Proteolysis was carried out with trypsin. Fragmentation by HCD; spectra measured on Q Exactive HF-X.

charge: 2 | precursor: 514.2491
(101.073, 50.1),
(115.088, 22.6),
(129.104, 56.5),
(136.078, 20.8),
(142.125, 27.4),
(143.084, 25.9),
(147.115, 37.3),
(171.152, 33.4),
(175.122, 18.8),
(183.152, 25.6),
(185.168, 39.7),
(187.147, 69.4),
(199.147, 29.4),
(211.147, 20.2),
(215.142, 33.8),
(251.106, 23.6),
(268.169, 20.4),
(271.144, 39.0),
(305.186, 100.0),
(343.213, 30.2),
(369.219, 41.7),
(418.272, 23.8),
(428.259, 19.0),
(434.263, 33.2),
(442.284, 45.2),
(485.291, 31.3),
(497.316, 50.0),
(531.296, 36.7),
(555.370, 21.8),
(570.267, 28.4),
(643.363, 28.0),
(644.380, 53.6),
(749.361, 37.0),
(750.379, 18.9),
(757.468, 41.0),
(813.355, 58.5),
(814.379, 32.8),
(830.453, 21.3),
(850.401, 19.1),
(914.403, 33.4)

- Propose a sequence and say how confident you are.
  LTNEFM(+15.99)EK, secure

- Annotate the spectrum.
  m/z 187.147: a2
m/z 813.355: y6
m/z 129.104: y1-18
m/z 147.115: y1
m/z 749.361: y6-64
m/z 215.142: b2
m/z 914.403: y7
m/z 570.267: y4
m/z 850.401: y7-64

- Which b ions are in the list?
  b2.